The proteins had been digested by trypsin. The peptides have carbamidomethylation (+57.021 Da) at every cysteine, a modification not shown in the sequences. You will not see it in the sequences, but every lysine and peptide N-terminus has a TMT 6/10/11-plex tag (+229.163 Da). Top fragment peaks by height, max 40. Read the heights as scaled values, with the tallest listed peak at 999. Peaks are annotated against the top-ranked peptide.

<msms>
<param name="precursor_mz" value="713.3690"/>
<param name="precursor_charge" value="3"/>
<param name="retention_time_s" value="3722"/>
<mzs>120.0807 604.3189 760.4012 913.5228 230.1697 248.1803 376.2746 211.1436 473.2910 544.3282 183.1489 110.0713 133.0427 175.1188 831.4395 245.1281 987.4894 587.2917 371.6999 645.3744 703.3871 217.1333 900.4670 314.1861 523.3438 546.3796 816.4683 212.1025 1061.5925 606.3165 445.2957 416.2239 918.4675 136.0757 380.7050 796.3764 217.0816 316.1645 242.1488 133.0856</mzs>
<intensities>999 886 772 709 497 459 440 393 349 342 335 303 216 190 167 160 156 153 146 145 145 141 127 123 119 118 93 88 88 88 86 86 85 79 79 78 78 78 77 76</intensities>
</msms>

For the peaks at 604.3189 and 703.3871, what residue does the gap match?
Spacing 99.0682 -> valine (V), residue mass 99.0684.

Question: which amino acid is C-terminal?
R, arginine.

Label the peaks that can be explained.
y1 175.1188 | y5 604.3189 | y6 703.3871 | y7 816.4683 | y8 913.5228 | b3 473.2910 | b4 544.3282 | b5 645.3744 | b6 760.4012 | b7 831.4395 | b8 918.4675 | y5-NH3 587.2917 | b8-H2O 900.4670 | a3 445.2957 | internal-PL-CO 183.1489 | internal-PL 211.1436 | internal-TD 217.0816 | internal-FP-CO 217.1333 | internal-FP 245.1281 | internal-PFA 316.1645 | imm F 120.0807 | imm C(cam) 133.0427 | tag ion 230.1697

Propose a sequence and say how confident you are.
SGVATDASCFPLVPFANR
Certainty: 0.99
Alternative assignments: -

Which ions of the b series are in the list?
b3, b4, b5, b6, b7 and b8.